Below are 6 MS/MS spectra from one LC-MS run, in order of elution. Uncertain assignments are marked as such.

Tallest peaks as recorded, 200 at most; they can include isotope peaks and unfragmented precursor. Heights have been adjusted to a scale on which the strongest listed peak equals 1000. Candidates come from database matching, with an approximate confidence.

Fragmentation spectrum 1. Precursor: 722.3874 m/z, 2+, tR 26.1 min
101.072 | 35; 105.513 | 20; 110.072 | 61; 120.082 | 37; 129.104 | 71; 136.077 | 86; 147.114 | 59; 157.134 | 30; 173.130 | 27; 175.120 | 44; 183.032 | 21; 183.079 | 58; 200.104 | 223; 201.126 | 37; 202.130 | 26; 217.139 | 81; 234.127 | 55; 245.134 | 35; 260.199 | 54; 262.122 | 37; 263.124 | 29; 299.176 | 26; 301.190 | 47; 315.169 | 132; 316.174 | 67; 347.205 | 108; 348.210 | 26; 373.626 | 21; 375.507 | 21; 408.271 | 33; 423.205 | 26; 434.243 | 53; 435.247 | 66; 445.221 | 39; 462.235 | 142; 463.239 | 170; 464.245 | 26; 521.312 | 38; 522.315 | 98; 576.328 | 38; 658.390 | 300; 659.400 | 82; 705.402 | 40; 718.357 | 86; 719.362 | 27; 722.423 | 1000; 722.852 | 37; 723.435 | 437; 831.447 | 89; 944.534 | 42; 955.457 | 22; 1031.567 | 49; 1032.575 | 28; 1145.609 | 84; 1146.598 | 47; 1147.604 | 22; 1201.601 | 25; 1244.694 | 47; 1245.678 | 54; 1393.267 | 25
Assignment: AQVNSLIQQN[Deamidated]TAR
Chance of being right: 0.98
Alternatives: -
Interpreted peaks:
175.12: y1
347.21: y3
462.24: y4
718.36: y6
831.45: y7
944.53: y8
1031.57: y9
1145.61: y10
1244.69: y11
200.10: b2
299.18: b3
183.08: b2-17
315.17: NSL internal
101.07: immonium Q
348.21: y3 M+1
719.36: y6 M+1
1032.58: y9 M+1

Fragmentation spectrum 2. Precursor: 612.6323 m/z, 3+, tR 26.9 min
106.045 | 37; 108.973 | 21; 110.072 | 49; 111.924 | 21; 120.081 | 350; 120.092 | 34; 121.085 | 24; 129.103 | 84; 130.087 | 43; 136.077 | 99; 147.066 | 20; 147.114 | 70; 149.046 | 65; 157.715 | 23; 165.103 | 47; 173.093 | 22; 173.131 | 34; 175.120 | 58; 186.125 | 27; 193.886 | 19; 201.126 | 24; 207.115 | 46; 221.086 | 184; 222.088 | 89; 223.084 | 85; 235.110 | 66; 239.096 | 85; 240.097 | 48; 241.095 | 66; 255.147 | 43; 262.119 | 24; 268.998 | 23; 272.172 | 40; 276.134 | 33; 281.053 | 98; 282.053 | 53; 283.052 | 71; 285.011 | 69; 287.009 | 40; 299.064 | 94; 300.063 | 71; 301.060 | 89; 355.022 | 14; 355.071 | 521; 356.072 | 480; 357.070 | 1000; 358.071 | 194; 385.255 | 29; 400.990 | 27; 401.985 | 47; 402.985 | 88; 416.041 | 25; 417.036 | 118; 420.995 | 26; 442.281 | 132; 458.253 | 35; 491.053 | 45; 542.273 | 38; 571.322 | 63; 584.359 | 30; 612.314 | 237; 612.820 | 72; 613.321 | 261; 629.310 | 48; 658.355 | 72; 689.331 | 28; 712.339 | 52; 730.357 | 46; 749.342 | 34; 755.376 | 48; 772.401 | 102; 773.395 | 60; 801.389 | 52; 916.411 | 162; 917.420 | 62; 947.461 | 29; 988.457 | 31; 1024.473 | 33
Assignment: GRVNDSTADFNSEGLPR selected as M+1
Chance of being right: 0.99
Alternatives: -
Interpreted peaks:
175.12: y1
272.17: y2
385.26: y3
442.28: y4
571.32: y5
658.36: y6
772.40: y7
542.27: b5
629.31: b6
730.36: b7
801.39: b8
916.41: b9
255.15: y2-17
755.38: y7-17
712.34: b7-18
773.40: a8
120.08: immonium F
121.09: immonium F M+1
917.42: b9 M+1

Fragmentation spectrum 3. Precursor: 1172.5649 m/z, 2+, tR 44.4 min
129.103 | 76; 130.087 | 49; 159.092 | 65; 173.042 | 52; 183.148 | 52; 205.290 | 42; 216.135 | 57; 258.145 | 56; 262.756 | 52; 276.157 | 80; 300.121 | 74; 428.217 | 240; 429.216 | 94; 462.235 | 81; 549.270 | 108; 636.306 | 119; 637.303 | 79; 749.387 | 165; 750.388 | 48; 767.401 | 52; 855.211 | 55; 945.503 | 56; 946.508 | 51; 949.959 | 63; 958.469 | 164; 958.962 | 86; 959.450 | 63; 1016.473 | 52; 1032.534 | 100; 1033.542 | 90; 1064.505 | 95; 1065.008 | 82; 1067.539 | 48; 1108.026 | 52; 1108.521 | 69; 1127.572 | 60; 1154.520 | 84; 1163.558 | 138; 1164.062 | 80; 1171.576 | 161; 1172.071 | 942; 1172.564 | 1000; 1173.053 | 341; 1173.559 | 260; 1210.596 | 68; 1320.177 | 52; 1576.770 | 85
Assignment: KSPDPIEGEQN[Deamidated]DSPVLSSWEK selected as M+1
Chance of being right: 0.45
Alternatives: KSPDPIEGEQNDSPVLSSWEK selected as M+2, 0.25; KSPDPIEGEQ[Deamidated]NDSPVLSSWEK selected as M+1, 0.20
Deamidation and a 13C precursor both add about 1 Da.
Interpreted peaks (first sequence):
276.16: y2
462.24: y3
549.27: y4
636.31: y5
749.39: y6
945.50: y8
1032.53: y9
958.47: y17^2
1064.51: y19^2
1108.03: y20^2
216.14: b2
428.22: b4
767.40: b7
129.10: y1-18
130.09: y1-17
258.15: y2-18
949.96: y17-17^2
1163.56: parent-17^2
300.12: SPD internal
159.09: immonium W
750.39: y6 M+1
946.51: y8 M+1
958.96: y17^2 M+1
1033.54: y9 M+1
1065.01: y19^2 M+1
1108.52: y20^2 M+1
1164.06: parent-17^2 M+1

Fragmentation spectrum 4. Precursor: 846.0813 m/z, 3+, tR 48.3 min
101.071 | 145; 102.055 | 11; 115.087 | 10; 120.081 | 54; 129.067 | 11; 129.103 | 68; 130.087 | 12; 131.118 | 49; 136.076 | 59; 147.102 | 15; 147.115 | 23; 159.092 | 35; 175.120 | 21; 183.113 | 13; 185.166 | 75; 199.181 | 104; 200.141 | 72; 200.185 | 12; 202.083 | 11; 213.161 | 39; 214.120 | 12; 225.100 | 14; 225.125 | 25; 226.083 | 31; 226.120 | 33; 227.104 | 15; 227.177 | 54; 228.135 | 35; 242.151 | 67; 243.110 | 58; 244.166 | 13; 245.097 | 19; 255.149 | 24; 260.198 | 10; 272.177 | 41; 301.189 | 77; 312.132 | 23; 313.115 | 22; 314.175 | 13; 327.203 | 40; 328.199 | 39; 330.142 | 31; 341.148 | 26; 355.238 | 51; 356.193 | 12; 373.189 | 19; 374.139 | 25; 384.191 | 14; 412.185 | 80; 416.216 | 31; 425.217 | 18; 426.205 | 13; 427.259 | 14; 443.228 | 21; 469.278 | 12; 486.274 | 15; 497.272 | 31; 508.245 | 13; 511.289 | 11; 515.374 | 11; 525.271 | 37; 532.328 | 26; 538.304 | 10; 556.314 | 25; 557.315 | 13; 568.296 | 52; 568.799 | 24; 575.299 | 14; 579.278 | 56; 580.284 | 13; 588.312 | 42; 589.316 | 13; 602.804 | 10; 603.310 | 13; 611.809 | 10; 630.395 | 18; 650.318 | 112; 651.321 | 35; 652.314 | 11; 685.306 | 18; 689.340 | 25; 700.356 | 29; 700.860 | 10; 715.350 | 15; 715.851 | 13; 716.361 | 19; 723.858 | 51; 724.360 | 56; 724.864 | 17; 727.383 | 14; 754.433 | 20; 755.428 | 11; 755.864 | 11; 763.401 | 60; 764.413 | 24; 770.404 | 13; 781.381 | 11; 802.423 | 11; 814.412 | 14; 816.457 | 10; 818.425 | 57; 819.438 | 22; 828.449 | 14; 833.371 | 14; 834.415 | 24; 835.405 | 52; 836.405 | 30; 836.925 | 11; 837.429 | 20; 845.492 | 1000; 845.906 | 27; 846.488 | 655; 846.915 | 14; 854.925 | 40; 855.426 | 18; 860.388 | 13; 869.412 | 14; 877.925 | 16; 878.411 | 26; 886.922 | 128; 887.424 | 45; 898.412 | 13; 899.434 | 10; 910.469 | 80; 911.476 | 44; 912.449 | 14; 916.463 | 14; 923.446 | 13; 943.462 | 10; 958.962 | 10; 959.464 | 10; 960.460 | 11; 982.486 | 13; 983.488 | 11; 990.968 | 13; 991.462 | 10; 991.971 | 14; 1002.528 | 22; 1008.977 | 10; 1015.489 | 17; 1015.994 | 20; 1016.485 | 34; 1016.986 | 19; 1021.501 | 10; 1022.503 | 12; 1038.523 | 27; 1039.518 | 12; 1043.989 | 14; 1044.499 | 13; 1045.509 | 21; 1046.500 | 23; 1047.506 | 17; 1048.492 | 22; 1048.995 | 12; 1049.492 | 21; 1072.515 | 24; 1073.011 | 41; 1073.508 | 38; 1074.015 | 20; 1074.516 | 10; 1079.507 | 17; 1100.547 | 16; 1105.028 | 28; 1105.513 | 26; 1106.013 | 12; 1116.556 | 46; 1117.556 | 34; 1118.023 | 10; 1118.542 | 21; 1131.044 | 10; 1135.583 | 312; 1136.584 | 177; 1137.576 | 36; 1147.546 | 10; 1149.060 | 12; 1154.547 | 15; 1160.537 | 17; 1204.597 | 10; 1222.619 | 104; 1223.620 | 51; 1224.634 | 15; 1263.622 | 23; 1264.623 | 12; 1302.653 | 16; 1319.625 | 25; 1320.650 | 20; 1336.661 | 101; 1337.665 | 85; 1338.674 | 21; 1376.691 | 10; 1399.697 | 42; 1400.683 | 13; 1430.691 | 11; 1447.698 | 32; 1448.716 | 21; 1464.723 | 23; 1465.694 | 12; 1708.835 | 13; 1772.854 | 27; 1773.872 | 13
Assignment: AKQPQYDEAELFAENINHGAYK
Chance of being right: 0.90
Alternatives: -
Interpreted peaks:
147.12: y1
575.30: y5
689.34: y6
802.42: y7
916.46: y8
1045.51: y9
1116.56: y10
1263.62: y11
1376.69: y12
1105.03: y19^2
200.14: b2
328.20: b3
716.36: b6
960.46: b8
1160.54: b10
129.10: y1-18
130.09: y1-17
899.43: y8-17
183.11: b2-17
1105.51: b20-17^2
101.07: immonium Q
102.06: immonium E
120.08: immonium F
136.08: immonium Y
1106.01: b20-17^2 M+1
1117.56: y10 M+1
1264.62: y11 M+1

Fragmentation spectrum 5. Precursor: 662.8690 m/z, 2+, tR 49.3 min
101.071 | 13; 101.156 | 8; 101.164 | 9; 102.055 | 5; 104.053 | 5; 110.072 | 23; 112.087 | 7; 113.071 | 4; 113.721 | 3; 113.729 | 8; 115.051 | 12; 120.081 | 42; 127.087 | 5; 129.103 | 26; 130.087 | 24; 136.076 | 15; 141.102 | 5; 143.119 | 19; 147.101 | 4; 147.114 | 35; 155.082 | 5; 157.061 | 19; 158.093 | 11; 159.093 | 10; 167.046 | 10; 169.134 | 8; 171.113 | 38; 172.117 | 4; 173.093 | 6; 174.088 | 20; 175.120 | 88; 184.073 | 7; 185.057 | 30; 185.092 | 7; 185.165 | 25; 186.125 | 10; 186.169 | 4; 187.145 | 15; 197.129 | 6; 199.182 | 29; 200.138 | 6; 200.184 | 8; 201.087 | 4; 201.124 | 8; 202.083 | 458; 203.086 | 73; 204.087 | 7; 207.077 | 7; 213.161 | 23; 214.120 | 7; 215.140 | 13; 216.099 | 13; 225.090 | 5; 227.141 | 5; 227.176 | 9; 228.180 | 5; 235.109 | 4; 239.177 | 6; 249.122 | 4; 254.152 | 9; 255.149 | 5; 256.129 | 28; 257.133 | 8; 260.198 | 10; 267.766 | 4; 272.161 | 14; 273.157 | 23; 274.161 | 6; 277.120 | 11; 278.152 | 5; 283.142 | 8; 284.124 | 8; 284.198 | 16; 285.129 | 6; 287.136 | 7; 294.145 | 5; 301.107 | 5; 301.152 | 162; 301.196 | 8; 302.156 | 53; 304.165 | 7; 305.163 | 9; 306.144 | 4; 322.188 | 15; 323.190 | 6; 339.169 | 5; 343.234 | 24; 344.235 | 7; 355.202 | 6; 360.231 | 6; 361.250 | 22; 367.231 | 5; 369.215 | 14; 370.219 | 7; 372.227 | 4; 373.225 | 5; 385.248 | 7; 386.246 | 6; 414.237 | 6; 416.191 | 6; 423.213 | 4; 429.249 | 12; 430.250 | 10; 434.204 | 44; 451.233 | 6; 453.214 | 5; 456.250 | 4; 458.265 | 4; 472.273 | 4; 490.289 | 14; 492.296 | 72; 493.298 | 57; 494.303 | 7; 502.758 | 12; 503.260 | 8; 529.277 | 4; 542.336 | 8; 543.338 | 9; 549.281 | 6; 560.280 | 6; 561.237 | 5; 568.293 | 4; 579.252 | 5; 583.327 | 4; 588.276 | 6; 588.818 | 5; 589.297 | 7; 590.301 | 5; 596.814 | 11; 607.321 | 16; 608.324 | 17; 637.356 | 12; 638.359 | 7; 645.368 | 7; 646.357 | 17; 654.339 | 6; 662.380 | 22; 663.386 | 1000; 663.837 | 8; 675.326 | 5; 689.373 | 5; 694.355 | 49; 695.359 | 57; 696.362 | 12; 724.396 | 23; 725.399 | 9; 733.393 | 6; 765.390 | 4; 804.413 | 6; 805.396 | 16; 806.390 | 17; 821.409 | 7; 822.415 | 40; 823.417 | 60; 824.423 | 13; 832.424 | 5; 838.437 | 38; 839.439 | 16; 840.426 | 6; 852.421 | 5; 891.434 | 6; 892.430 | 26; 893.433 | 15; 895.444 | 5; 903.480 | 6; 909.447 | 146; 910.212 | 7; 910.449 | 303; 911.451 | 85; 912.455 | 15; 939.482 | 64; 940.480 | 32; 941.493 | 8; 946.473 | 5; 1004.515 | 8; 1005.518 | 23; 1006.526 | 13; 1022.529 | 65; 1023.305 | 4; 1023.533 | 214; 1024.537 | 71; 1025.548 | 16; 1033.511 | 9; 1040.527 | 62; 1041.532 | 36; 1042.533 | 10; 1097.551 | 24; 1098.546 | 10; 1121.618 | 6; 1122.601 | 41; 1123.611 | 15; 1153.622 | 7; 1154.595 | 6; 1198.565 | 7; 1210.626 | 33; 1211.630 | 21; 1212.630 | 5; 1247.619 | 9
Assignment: LGLTTNSFETIK selected as M+1
Chance of being right: 0.99
Alternatives: -
Interpreted peaks:
147.11: y1
260.20: y2
361.25: y3
490.29: y4
637.36: y5
724.40: y6
838.44: y7
939.48: y8
1040.53: y9
1153.62: y10
1210.63: y11
171.11: b2
284.20: b3
385.25: b4
129.10: y1-18
130.09: y1-17
343.23: y3-18
472.27: y4-18
821.41: y7-17
1022.53: y9-18
596.81: y11-18^2
367.23: b4-18
946.47: b9-17
143.12: a2
102.06: immonium E
120.08: immonium F
172.12: b2 M+1
344.24: y3-18 M+1
638.36: y5 M+1
725.40: y6 M+1
822.42: y7-17 M+1
839.44: y7 M+1
940.48: y8 M+1
1023.53: y9-18 M+1
1024.54: y9-18 M+2
1025.55: y9-18 M+3
1041.53: y9 M+1
1042.53: y9 M+2
1211.63: y11 M+1
1212.63: y11 M+2

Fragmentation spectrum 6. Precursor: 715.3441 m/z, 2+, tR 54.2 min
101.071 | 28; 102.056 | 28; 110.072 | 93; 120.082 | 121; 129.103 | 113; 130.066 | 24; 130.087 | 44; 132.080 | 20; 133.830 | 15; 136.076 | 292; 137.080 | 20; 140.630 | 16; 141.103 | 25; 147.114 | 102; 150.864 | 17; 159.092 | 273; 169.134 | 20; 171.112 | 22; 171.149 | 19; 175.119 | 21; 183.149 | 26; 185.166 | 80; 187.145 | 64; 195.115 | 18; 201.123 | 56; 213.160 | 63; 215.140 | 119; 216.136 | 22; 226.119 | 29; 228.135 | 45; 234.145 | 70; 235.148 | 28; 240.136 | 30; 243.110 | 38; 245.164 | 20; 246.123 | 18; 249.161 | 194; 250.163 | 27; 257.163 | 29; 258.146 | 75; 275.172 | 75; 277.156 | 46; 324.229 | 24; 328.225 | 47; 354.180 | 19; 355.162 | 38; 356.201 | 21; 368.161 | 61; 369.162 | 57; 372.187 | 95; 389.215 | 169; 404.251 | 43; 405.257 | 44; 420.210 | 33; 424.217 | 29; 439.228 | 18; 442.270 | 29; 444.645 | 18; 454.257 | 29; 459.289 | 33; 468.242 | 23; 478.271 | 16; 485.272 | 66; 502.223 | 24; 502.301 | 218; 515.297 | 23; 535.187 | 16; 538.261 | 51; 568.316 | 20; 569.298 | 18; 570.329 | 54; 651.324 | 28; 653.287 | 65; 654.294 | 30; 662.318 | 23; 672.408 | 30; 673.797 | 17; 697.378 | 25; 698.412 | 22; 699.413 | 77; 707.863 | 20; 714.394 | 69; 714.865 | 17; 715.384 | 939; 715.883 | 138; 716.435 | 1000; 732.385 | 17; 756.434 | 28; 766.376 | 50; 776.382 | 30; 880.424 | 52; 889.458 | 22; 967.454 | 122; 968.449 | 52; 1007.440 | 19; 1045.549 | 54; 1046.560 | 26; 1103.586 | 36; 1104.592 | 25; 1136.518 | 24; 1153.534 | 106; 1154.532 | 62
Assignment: YLWSNIN[Deamidated]NNYK
Chance of being right: 0.90
Alternatives: YLWSNINN[Deamidated]NYK, 0.05
The doubt is over which residue is modified.
Interpreted peaks (first sequence):
147.11: y1
424.22: y3
538.26: y4
653.29: y5
766.38: y6
880.42: y7
967.45: y8
1153.53: y9
277.16: b2
129.10: y1-18
130.09: y1-17
1136.52: y9-17
249.16: a2
136.08: immonium Y
159.09: immonium W
137.08: immonium Y M+1
250.16: a2 M+1
654.29: y5 M+1
1154.53: y9 M+1

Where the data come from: The specimen is from Saccharomyces cerevisiae. The study screens AMPylated (and phosphorylated) proteins in yeast mitochondria from wild-type cells and cells lacking the SelO-family AMPylase Fmp40. Percoll-purified mitochondria from both strains were analysed label-free, alongside Trx3-myc pull-downs from both backgrounds. A role for Atp16 serine 29 modification in ATP synthase coupling was then tested with point mutants. The sample: material: mitochondria; genotype: fmp40 deletion; method: Orbitrap Exploris 480, DDA positive mode. Proteins were cut into peptides with trypsin. Fragmentation | HCD.